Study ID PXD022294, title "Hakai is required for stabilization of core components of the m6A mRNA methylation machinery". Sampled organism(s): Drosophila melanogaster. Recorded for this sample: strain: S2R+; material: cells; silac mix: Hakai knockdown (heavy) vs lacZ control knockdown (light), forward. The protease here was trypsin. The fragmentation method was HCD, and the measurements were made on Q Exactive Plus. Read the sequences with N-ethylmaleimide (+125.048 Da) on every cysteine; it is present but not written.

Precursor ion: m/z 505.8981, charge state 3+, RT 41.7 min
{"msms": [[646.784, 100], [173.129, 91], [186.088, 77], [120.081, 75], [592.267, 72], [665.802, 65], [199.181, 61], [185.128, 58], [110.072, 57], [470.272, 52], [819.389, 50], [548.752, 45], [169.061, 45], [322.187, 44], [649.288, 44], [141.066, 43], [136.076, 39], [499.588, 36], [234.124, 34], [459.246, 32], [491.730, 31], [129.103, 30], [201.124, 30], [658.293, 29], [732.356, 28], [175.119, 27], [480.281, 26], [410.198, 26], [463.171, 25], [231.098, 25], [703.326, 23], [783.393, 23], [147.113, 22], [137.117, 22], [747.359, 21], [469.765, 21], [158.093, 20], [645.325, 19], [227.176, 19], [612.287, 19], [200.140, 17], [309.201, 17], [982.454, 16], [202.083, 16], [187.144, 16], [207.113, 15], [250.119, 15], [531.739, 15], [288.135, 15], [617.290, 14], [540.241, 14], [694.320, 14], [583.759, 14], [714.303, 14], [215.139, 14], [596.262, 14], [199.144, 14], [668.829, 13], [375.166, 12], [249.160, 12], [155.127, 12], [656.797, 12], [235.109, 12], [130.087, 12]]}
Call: ANFSNYSSWHHR(+10)
Chance of being right: 99%
Runners-up: none close
Cleavages seen: 10 of 11
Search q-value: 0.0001
From protein: Geranylgeranyl transferase type-2 subunit alpha (RabGGTa, Q9VN77)
Precursor neutral mass: 1514.672 Da
Fragment assignments:
immonium H 110.072
immonium F 120.081
immonium Y 136.076
a2 158.093
b2-NH3 169.061
y1 185.128
b2 186.088
internal SN 202.083
internal FS-CO 207.113
internal FS 235.109
y2 322.187
y6²⁺ 410.198
y3 459.246
y7²⁺ 491.730
y8-NH3²⁺ 540.241
y8²⁺ 548.752
y9-NH3²⁺ 583.759
y9²⁺ 592.267
y4 645.325
y10-H2O²⁺ 656.797
y10²⁺ 665.802
y5 732.356
y6 819.389
y7 982.454